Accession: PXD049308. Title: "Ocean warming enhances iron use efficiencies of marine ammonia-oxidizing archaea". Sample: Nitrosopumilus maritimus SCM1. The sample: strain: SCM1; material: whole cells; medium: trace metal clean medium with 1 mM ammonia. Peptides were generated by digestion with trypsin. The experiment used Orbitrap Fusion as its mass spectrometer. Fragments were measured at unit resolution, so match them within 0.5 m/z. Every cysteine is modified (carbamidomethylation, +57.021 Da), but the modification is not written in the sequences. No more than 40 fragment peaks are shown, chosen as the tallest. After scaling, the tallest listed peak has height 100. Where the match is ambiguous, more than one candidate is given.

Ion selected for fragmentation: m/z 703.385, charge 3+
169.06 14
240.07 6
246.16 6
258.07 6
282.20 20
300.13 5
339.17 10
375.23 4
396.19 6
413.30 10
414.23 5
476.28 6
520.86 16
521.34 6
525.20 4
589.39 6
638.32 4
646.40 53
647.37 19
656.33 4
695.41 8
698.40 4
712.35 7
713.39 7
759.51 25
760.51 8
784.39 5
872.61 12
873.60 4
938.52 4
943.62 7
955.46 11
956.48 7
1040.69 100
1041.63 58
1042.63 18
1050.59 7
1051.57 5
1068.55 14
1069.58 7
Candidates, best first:
  EQVGELGAGNIPALLGLTEAR - 0.99
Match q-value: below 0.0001
Source protein: Elongation factor 2 (fusA, A9A4F5)
Residues: 346-366
Organism: Nitrosopumilus maritimus
Precursor neutral mass: 2107.133 Da
Stretches of unproven order: E1-Q2, V3-L6, G9-N10, A20-R21
Labelled peaks: 1040.69 [y10], 1041.63 [y10 13C], 646.40 [y6], 759.51 [y7], 647.37 [y6 13C], 520.86 [y10++], 1068.55 [b11], 872.61 [y8], 955.46 [b10], 339.17 [b3-H2O], 695.41 [b7-H2O], 713.39 [b7], 956.48 [b10 13C], 943.62 [y9], 1050.59 [b11-H2O], 1069.58 [b11 13C], 589.39 [y5], 476.28 [y4], 246.16 [y2], 258.07 [b2], 240.07 [b2-H2O], 396.19 [b4-H2O], 784.39 [b8], 873.60 [y8 13C], 525.20 [b5-H2O], 938.52 [b10-NH3], 638.32 [b6-H2O], 656.33 [b6], 375.23 [y3], 698.40 [y14++]